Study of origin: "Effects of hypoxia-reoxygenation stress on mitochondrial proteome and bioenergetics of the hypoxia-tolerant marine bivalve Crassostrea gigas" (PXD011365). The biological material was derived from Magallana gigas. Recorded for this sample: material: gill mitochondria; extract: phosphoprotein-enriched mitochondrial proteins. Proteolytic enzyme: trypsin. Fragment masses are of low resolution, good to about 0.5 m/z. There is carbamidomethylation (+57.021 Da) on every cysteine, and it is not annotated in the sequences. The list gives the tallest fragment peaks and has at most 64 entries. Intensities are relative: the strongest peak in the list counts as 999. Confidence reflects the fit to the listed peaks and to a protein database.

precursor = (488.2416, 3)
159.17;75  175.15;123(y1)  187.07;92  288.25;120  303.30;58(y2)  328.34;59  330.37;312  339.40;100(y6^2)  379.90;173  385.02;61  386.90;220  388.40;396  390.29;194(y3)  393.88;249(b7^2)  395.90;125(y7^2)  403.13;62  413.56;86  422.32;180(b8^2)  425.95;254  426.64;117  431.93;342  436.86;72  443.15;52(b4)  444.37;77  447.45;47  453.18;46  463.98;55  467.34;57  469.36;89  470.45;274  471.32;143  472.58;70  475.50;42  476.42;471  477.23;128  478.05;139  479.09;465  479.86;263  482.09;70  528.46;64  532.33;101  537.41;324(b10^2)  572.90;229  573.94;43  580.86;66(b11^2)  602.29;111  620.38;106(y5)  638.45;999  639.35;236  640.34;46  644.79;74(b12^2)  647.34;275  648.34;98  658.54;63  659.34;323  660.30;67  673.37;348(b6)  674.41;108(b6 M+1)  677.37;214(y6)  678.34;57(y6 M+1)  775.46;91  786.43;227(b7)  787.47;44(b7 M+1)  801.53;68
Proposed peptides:
1. KNAETELGETSQR	near certain, 99%
Mods: none; Formula: C58H99N19O25; Precursor mass error: -2.0 ppm; Intensity explained: 26%; Bonds covered: 7 of 12; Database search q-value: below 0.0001; Taxon: Magallana gigas; Measured neutral mass: 1461.703 Da; Order taken from the database: K1-E4, T5-E6, E9-T10